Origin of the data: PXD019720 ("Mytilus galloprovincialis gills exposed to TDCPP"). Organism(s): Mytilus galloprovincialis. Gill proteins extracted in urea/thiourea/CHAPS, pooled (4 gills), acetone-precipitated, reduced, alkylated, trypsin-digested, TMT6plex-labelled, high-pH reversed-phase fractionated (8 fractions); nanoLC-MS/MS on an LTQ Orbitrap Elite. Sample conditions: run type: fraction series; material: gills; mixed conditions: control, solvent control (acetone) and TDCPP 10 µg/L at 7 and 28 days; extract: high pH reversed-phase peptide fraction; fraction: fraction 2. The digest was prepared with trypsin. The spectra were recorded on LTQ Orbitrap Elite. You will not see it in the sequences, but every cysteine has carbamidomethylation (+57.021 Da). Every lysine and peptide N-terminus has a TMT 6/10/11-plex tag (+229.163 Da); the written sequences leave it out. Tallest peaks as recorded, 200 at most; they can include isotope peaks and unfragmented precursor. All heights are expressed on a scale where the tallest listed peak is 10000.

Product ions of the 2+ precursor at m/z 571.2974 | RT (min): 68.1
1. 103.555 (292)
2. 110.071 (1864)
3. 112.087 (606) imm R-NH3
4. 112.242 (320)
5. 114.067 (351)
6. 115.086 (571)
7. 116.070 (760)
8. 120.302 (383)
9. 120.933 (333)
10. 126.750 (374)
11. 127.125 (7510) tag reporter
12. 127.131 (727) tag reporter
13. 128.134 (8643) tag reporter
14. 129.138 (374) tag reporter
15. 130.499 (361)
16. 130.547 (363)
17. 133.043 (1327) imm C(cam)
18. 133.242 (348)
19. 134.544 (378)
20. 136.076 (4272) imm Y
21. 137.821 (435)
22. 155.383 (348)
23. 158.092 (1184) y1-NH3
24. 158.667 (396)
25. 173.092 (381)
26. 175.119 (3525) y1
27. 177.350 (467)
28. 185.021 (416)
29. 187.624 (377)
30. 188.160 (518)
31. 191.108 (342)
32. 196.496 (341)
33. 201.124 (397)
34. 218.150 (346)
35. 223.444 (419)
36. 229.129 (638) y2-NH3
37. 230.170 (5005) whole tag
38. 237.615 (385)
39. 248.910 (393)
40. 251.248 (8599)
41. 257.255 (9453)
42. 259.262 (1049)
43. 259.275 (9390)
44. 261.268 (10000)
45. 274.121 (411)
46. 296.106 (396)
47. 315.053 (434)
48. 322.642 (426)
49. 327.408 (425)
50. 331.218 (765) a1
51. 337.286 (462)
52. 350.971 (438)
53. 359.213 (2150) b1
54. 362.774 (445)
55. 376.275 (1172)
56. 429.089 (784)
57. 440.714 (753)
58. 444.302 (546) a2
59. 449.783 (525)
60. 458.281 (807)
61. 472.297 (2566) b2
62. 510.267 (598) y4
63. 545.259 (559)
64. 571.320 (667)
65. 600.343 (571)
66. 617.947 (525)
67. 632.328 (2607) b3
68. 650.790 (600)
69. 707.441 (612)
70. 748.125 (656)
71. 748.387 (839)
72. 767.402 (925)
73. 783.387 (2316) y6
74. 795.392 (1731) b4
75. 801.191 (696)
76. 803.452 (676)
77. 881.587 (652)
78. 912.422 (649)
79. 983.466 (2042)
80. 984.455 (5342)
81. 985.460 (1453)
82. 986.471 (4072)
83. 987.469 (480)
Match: ELCYTAR
Match confidence: probable
Modified residues: only the fixed ones | Formula: C46[13C]4H81N12[15N]O15S | Monoisotopic mass: 1140.5800 Da | Error: +0.2 ppm | Matched intensity: 37% | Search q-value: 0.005 | Source protein: Delta(3,5)-Delta(2,4)-dienoyl-CoA isomerase, mitochondrial (MGAL_10B055141, A0A8B6EPU1) | Position in protein: 205-211 | Protein's organism: Mytilus galloprovincialis | Observed mass: 1140.580 Da | Order not shown by the fragments: T5-A6